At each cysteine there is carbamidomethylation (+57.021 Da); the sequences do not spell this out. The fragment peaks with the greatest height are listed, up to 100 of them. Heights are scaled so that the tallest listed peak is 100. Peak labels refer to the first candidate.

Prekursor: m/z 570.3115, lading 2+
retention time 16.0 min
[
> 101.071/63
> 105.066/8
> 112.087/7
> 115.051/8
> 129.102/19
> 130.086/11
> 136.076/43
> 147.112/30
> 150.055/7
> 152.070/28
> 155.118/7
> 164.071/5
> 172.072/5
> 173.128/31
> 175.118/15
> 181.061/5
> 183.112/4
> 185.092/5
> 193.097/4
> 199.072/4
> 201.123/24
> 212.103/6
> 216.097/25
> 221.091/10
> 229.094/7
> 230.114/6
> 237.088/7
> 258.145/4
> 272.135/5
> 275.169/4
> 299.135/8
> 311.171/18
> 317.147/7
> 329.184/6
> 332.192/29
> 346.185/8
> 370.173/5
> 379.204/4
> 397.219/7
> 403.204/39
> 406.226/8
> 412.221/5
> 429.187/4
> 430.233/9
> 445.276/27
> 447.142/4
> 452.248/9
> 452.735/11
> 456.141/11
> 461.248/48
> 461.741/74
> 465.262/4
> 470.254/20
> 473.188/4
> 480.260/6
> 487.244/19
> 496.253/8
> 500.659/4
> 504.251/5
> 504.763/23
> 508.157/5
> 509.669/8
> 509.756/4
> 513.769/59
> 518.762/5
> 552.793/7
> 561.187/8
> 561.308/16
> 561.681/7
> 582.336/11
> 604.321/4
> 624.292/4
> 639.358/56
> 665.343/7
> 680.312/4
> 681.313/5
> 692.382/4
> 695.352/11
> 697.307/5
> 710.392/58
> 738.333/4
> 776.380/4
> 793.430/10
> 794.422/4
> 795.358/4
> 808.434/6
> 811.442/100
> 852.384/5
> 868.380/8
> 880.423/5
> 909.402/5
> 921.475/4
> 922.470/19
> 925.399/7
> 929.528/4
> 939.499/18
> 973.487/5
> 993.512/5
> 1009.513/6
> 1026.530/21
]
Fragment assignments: 147.112 = y_1 +K; 275.169 = y_2 +Q; 332.192 = y_3 +G; 445.276 = y_4 +L; 582.336 = y_5 +H; 639.358 = y_6 +G; 710.392 = y_7 +A; 811.442 = y_8 +T; 406.226 = y_8++; 939.499 = y_9 +Q; 470.254 = y_9++; 1026.530 = y_10 +S; 513.769 = y_10++; 201.123 = b_2 +LS; 329.184 = b_3 +Q; 430.233 = b_4 +T; 695.352 = b_7 +AGH; 808.434 = b_8 +L; 993.512 = b_10 +GQ; 129.102 = y_1-H2O; 130.086 = y_1-NH3; 258.145 = y_2-NH3; 793.430 = y_8-H2O; 794.422 = y_8-NH3; 397.219 = y_8-H2O++; 922.470 = y_9-NH3; 461.248 = y_9-H2O++; 461.741 = y_9-NH3++; 1009.513 = y_10-NH3; 504.763 = y_10-H2O++; 183.112 = b_2-H2O; 311.171 = b_3-H2O; 412.221 = b_4-H2O; 173.128 = a_2; 561.308 = precursor-H2O++; 212.103 = int QT-H2O; 216.097 = int SQ; 230.114 = int QT; 299.135 = int SQT-H2O; 317.147 = int SQT; 101.071 = imm Q
Interpretation: LSQTAGHLGQK - 99%
PTMs: none | Formula: C48H82N16O16 | Matched intensity: 67% | Backbone bonds with an ion: 10 of 10 | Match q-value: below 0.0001 | Source protein: Uncharacterized protein (Mp_5g23710, A0AAF6BLK4) | Species: Marchantia polymorpha | Neutral mass: 1138.608 Da | Stretches of unproven order: none

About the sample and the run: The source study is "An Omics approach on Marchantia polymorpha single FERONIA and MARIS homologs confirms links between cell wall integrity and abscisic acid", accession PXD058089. Sample organism: Marchantia polymorpha. The sample: run type: fraction series; material: thallus with rhizoids; pooled conditions: Tak-1, Tak-2, Mpfer-1, Mpmri-1; extract: strong cation exchange fractionation; fraction: SCX fraction 8. Digested with trypsin. Fragmentation: HCD; instrument: Q Exactive Plus.